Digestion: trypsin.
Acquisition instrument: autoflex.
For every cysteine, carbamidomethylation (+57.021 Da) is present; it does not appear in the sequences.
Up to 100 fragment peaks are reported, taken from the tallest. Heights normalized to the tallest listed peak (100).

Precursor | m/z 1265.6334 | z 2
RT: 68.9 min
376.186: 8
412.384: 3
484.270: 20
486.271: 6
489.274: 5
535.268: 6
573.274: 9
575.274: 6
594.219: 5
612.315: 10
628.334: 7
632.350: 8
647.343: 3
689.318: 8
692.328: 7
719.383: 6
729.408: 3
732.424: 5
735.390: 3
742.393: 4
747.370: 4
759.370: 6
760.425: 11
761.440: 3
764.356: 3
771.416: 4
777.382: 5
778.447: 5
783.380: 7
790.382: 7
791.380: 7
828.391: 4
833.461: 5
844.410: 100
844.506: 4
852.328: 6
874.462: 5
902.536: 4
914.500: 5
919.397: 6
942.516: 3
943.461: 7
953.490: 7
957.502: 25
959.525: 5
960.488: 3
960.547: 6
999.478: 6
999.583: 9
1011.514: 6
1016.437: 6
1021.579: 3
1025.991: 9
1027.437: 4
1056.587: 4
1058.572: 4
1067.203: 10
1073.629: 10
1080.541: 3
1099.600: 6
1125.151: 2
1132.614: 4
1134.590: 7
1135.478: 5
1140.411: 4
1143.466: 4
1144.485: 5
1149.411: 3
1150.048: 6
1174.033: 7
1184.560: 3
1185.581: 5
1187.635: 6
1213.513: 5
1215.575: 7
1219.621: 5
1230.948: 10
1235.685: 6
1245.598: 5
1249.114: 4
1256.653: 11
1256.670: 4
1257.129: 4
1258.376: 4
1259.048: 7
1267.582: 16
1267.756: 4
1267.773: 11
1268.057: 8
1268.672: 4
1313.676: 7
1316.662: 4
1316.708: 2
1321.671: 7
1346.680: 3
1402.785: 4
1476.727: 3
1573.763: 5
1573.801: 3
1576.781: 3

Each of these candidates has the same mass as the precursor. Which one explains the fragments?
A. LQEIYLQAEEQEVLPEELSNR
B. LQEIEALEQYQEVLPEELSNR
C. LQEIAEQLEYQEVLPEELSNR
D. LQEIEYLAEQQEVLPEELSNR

A fits best.

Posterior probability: 0.99
Peak identities: {"484.270": "b4", "489.274": "y4", "647.343": "b5", "747.370": "y6", "760.425": "b6", "777.382": "y13-H2O++", "844.410": "y7", "957.502": "y8", "959.525": "b8", "1056.587": "y9", "1080.541": "y18++", "1256.653": "p-H2O++", "1257.129": "p-NH3++", "1313.676": "y11", "1573.763": "b13"}